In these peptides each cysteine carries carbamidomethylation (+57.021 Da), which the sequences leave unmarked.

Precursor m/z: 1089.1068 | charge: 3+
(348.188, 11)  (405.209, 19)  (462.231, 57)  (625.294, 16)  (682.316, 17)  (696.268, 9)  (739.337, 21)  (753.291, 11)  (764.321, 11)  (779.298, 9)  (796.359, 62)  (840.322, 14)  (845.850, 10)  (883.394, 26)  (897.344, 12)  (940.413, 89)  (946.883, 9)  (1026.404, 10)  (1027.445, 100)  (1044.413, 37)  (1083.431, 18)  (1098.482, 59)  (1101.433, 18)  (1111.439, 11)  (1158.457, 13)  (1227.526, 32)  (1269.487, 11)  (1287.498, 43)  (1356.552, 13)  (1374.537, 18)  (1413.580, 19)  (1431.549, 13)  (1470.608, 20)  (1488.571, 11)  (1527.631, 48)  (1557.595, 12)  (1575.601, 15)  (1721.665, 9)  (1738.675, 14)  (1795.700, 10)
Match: [Acetyl]-GGSGGSHGGGSGFGGESGGSYGGGEEASGSGGGYGGGSGK
Conf.: confident, 99%
Mods: acetylation on the N-terminus
Elemental formula: C129H185N43O58
Monoisotopic mass: 3264.2849 Da
Precursor mass error: +4.2 ppm
Cleavages seen: 27 of 39
Protein match: Keratin, type I cytoskeletal 9 (KRT9, P35527)
Organism: Homo sapiens
Explained peaks: [(348.188, "y4"), (405.209, "y5"), (462.231, "y6"), (625.294, "y7"), (682.316, "y8"), (739.337, "y9"), (796.359, "y10"), (883.394, "y11"), (940.413, "y12"), (1027.445, "y13"), (1098.482, "y14"), (1227.526, "y15"), (1413.580, "y17"), (1470.608, "y18"), (1527.631, "y19"), (764.321, "y19++"), (845.850, "y20++"), (1111.439, "y27++"), (696.268, "b9"), (753.291, "b10"), (840.322, "b11"), (897.344, "b12"), (1044.413, "b13"), (1101.433, "b14"), (1158.457, "b15"), (1287.498, "b16"), (1374.537, "b17"), (1431.549, "b18"), (1488.571, "b19"), (1575.601, "b20"), (1738.675, "b21"), (1795.700, "b22"), (1026.404, "b13-H2O"), (1269.487, "b16-H2O"), (1557.595, "b20-H2O"), (779.298, "b20-H2O++"), (1083.431, "prec-NH3+++")]

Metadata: Species sampled: Homo sapiens. The study maps TNF-alpha signaling in A549 human lung carcinoma cells using SILAC-based quantitative proteomics: a phosphoproteome time course, ubiquitin remnant (diGly) profiling after 5 and 15 min TNF-alpha, and temporal pull-downs of the FLAG-TNF receptor signaling complex. A further SILAC pull-down compares the complex after SPATA2 knockdown with control siRNA. Each run holds a mix of SILAC-labelled conditions. Experimental condition: strain: A549; material: cells; treatment: TNF-alpha; extract: FLAG-TNF receptor complex pull-down, in-gel digestion; method: SILAC labelling; fraction: 7. The proteins had been digested by trypsin. The peptide ions were fragmented by HCD.